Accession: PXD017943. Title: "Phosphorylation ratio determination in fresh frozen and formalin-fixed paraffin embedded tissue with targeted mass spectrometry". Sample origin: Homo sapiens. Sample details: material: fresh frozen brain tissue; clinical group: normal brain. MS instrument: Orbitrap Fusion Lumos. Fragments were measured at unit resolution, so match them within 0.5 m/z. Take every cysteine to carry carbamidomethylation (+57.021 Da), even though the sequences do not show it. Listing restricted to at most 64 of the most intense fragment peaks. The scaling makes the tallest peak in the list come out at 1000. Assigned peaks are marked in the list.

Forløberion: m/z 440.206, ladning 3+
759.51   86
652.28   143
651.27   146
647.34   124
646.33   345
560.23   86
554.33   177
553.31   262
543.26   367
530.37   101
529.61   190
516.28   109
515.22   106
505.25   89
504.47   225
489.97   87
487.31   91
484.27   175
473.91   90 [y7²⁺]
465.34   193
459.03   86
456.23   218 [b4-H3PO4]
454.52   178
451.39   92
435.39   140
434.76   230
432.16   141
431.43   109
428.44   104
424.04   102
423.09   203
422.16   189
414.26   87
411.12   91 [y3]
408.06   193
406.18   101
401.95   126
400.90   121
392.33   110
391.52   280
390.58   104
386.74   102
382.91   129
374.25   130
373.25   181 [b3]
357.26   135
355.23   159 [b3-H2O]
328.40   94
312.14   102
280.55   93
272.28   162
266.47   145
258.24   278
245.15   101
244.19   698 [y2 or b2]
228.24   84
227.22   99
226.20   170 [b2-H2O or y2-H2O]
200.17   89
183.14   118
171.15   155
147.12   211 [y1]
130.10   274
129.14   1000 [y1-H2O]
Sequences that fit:
1) KDET(+79.97)LKLS(+79.97)PK, likely, 65%
2) KCINY(+79.97)QWVK, unlikely, 15%